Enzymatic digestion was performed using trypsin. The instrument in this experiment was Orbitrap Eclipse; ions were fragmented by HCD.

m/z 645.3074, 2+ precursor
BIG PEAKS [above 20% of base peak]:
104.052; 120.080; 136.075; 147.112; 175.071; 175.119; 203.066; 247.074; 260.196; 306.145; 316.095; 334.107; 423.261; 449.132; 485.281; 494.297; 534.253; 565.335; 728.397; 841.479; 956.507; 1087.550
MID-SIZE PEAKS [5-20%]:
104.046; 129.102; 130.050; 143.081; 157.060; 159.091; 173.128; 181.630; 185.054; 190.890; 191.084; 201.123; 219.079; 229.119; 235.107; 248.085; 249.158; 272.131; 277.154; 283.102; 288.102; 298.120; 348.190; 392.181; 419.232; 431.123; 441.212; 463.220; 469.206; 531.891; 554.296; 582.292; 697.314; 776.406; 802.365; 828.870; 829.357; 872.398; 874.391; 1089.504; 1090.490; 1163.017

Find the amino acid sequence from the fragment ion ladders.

In neutral form, the 2+ precursor at m/z 645.3074 has a mass of 1288.600 Da.

y series | from C-terminus | start H2O + H+ (19.018):
y1 147.112: +128.094 = K
y2 260.196: +113.084 = L/I
y3 423.261: +163.065 = Y
y4 494.297: +71.036 = A
y5 565.335: +71.038 = A
y6 728.397: +163.062 = Y
y7 841.479: +113.082 = L/I
y8 956.507: +115.028 = D
y9 1087.550: +131.043 = M
MH+ minus the last y ion: 202.06 = possibly D + S

Reading the b ions from the N-terminus, with a proton (1.007) as the start:
b2 203.066: +202.059 = possibly A + M, or C + V, or D + S
b3 334.107: +131.041 = M
b4 449.132: +115.025 = D

Reading, N- to C-terminus: {202.059}MDLYAAYLK (unresolved stretches are given as masses). L = Leu or Ile.

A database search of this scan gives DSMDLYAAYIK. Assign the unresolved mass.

- DS: calculated 202.059, observed 202.059
Its calculated mass is 1288.601 Da, and the precursor gives 1288.600.

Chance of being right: 0.99
Ion assignments:
- 728.397: y6
- 956.507: y8
- 104.052: imm. M
- 175.071: a2
- 203.066: b2
- 565.335: y5
- 841.479: y7
- 449.132: b4
- 136.075: imm. Y
- 260.196: y2
- 306.145: internal-YAA
- 316.095: b3-18
- 423.261: y3
- 147.112: y1
- 247.074: internal-MD
- 494.297: y4
- 1087.550: y9
- 334.107: b3
- 419.232: internal-LYAA
- 469.206: internal-YAAY
- 249.158: internal-LY-28
- 431.123: b4-18
- 201.123: internal-DL-28
- 463.220: internal-DLYA
- 235.107: internal-YA
- 348.190: internal-LYA
- 392.181: internal-DLY
- 129.102: y1-18
- 185.054: b2-18
- 277.154: internal-LY
- 229.119: internal-DL
- 219.079: internal-SM
- 191.084: internal-SM-28
- 143.081: internal-AA